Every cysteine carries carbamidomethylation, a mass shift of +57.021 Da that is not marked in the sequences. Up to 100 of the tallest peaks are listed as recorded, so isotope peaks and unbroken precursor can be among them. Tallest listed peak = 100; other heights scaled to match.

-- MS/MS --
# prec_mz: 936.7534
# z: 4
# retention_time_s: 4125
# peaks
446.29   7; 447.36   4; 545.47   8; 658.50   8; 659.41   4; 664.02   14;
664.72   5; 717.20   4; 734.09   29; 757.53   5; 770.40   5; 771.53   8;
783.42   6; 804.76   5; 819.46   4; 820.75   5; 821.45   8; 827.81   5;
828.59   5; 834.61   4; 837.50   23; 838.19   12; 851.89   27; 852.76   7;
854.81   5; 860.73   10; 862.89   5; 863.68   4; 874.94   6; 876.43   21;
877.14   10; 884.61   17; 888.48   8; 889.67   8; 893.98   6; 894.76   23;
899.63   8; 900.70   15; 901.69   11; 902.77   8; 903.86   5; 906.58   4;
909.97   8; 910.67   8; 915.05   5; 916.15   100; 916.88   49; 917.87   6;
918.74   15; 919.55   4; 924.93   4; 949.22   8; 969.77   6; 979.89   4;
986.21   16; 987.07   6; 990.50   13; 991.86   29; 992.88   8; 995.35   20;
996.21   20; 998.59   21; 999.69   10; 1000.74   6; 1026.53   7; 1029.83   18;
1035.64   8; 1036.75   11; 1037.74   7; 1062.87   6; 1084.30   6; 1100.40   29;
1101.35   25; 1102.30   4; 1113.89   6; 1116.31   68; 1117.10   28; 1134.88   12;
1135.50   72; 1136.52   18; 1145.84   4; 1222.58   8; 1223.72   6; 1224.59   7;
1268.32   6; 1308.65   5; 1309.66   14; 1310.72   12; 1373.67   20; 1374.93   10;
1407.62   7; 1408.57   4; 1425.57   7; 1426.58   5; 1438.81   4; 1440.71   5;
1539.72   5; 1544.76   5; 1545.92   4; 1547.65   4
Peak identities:
918.74,y(18)^2
995.35,y(20)^2
664.02,y(20)^3
1100.40,y(22)^2
734.09,y(22)^3
1373.67,y(28)^2
916.15,y(28)^3
949.22,y(29)^3
991.86,y(30)^3
1029.83,y(31)^3
1116.31,y(33)^3
1135.50,y(34)^3
658.50,b(7)
771.53,b(8)
899.63,b(9)
998.59,b(10)
1544.76,b(16)
659.41,b(7)+i
999.69,b(10)+i
1545.92,b(16)+i
Proposed peptide: VAAVGPYIQVPSTGGFPLPGDPVKPQ(deam)SLTIASSAAHGR
Probability: 30%
Alternatives: n/a

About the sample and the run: Sampled organism(s): Mus musculus. For digestion, trypsin was used. The peptide ions were fragmented by CID; the mass spectrometer was LTQ Orbitrap. Fragment masses are of low resolution, good to about 0.5 m/z.